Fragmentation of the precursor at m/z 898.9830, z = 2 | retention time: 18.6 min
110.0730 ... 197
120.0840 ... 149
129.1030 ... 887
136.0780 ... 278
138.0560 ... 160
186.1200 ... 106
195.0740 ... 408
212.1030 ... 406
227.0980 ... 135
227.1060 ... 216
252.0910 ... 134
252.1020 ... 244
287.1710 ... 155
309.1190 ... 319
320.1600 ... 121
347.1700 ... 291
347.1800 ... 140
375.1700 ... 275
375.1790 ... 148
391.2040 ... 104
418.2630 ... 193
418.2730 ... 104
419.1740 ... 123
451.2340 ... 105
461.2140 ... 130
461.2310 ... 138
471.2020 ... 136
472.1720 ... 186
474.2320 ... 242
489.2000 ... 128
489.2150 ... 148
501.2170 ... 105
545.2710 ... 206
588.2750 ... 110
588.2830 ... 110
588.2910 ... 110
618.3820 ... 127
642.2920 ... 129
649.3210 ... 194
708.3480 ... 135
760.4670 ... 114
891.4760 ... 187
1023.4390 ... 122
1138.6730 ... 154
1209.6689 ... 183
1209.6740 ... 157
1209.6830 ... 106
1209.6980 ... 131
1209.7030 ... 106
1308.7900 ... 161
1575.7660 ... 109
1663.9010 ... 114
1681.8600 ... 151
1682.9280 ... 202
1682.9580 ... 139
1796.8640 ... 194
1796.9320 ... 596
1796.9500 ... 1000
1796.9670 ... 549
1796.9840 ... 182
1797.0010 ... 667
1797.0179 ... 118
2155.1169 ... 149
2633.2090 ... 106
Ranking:
  NPGGYVAYSKAATVTGKL: very likely
PTMs: none; Theoretical neutral mass: 1795.9468 Da; Error: +2.6 ppm; Share of listed intensity explained: 39%; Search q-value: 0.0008; Source protein: Transferrin receptor protein 1 (TFRC, P02786); Location: 215-232; Precursor neutral mass: 1795.951 Da
Assigned peaks:
imm Y 136.0780
b2-NH3 195.0740
b2 212.1030
b3-NH3 252.1020
internal SKA 287.1710
b4-NH3 309.1190
internal GYV 320.1600
internal PGGY 375.1700
internal GYVA 391.2040
y4 418.2630
a5 461.2140
b5-H2O 471.2020
b5-NH3 472.1720
internal PGGYV 474.2320
b5 489.2150
internal PGGYVA 545.2710
b6 588.2750
y6 618.3820
b7-NH3 642.2920
y8 760.4670
y11 1138.6730
y12 1209.6830
y13 1308.7900
y17 1682.9280
precursor 1796.9670

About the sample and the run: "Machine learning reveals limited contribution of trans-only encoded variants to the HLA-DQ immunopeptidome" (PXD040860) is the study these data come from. The analysed material came from Homo sapiens. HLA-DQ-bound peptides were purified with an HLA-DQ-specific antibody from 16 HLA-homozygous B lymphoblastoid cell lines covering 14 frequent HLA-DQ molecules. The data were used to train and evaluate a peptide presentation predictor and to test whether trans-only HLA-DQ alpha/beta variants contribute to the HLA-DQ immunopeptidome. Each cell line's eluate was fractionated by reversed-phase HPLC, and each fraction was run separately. Sample details: run type: fraction series; strain: IHW09100; material: HLA-homozygous B lymphoblastoid cells; medium: RPMI with 15% fetal bovine serum and sodium pyruvate; extract: HLA-DQ-bound peptides (SPVL3 antibody affinity eluate); fraction: RP-HPLC fraction 21. Keep in mind that nobody digested this sample with a protease before measuring it. Acquisition instrument: TripleTOF 5600.